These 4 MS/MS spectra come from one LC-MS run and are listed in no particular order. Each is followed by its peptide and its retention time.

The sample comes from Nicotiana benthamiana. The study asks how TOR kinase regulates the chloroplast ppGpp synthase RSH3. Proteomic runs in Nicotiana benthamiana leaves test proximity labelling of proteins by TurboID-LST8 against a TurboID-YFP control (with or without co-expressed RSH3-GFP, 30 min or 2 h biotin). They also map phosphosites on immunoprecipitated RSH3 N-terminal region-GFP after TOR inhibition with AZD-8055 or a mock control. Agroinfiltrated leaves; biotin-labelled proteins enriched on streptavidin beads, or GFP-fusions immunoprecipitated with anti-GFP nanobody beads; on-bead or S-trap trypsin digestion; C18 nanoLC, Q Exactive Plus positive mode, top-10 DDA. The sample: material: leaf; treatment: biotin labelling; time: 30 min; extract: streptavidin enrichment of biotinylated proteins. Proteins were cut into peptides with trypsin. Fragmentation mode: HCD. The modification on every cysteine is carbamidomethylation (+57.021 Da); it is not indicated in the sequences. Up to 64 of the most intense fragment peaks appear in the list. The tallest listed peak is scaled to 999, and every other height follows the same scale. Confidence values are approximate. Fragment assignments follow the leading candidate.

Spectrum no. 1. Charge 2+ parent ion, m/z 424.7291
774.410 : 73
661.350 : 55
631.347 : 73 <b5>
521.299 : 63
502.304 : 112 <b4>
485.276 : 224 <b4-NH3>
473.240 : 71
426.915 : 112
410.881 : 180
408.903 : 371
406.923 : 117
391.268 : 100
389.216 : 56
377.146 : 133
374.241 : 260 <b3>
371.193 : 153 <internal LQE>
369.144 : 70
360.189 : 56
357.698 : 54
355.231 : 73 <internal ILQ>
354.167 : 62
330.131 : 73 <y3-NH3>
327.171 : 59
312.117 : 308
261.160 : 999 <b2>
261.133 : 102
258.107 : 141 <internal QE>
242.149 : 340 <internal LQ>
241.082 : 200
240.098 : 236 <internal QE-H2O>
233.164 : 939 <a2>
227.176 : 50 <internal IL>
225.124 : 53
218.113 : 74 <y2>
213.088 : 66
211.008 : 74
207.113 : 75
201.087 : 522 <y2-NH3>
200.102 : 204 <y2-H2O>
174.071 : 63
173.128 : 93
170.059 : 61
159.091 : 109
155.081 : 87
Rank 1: FILQEQA, probability 95%
Retention time: 27.4 min

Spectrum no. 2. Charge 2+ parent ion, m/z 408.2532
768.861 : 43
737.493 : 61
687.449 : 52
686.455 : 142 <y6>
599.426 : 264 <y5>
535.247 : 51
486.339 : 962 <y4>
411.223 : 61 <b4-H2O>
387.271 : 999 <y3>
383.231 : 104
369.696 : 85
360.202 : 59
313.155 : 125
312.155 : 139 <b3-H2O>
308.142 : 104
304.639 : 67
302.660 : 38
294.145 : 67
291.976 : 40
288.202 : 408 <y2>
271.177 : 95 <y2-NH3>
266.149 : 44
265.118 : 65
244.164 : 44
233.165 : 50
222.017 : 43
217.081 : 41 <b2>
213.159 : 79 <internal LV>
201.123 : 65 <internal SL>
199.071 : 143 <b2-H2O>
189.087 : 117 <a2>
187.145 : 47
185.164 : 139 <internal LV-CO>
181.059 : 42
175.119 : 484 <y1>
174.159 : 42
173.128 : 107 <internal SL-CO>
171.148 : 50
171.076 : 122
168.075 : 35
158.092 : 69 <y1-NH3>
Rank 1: ESLVVLR, probability 99%
Retention time: 22.2 min

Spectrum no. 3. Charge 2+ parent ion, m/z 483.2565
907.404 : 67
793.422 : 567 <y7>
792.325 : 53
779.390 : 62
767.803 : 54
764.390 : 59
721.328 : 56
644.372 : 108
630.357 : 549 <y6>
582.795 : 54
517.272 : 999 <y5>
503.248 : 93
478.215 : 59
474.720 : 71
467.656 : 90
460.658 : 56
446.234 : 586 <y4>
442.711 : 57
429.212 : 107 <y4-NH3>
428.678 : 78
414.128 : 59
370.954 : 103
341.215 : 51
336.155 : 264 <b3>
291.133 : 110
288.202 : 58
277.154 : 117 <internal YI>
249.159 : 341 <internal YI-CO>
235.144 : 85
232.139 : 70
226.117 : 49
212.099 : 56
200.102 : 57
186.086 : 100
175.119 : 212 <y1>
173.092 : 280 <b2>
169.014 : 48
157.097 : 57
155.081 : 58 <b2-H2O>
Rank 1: TAYIAPSSR, probability 99%
Retention time: 13.6 min

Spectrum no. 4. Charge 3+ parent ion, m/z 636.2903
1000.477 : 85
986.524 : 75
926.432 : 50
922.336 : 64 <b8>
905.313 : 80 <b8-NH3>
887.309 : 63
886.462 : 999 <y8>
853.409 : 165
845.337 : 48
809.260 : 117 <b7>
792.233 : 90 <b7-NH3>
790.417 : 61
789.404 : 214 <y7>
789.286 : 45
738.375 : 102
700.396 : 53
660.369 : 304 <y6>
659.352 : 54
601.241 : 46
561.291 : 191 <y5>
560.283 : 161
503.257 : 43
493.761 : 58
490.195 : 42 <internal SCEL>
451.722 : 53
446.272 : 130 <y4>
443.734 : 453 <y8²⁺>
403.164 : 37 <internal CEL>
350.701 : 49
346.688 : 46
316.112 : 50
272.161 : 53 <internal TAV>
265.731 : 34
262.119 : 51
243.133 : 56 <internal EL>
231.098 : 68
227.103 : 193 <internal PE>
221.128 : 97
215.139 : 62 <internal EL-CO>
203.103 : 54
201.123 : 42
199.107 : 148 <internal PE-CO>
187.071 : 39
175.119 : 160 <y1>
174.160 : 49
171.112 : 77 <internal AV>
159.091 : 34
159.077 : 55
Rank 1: ANSCSCELVPEVDTAVR, probability 99%
Retention time: 27.5 min